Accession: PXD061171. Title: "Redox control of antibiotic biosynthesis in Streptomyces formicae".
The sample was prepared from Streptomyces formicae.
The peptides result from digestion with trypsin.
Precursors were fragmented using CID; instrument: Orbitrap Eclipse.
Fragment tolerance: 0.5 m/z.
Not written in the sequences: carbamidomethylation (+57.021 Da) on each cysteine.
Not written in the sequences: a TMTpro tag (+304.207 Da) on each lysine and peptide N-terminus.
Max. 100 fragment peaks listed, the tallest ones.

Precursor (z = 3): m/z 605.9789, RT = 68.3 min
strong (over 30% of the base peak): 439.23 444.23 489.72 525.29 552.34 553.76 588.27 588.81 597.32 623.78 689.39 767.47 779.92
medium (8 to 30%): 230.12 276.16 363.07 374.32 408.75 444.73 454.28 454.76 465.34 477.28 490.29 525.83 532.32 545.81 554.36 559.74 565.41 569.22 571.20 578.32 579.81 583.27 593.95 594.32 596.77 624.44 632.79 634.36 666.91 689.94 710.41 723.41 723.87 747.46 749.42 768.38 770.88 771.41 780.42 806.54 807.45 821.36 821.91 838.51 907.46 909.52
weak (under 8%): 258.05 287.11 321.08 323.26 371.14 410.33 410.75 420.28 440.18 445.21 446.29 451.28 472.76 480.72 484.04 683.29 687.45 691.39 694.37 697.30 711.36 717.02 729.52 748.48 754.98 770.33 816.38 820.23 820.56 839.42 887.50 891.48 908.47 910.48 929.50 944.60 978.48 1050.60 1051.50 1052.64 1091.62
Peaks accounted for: 276.16 y2 +TR, 439.23 y3 +Y, 552.34 y4 +L, 710.41 y6 +SA, 767.47 y7 +G, 838.51 y8 +A, 909.52 y9 +A, 634.36 b3 +AEE, 747.46 b4 +L, 907.46 b5 +C, 978.48 b6 +A, 525.29 b7(2+) +A, 553.76 b8(2+) +G, 597.32 b9(2+) +S, 632.79 b10(2+) +A, 689.39 b11(2+) +L, 770.88 b12(2+) +Y, 821.36 b13(2+) +T, 891.48 y9-H2O, 729.52 b4-H2O, 588.27 b9-H2O(2+), 623.78 b10-H2O(2+), 477.28 a2, 440.18 y3 isotope, 711.36 y6 isotope, 748.48 b4 isotope, 768.38 y7 isotope, 839.42 y8 isotope, 908.47 b5 isotope, 910.48 y9 isotope
Sequence: AEELCAAGSALYTR [very strong]
PTMs: only the fixed ones
Formula: C71[13C]7H127N19[15N]2O26S
Monoisotopic mass: 1814.9157 Da
Precursor error: -0.5 ppm
Bond coverage: 11 of 13
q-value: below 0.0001
From protein: Regulatory protein (KY5_4238c, A0A291QCL9)
Protein positions: 10-23
Species: Streptomyces formicae
Observed mass: 1814.915 Da
Stretches of unproven order: A1-E3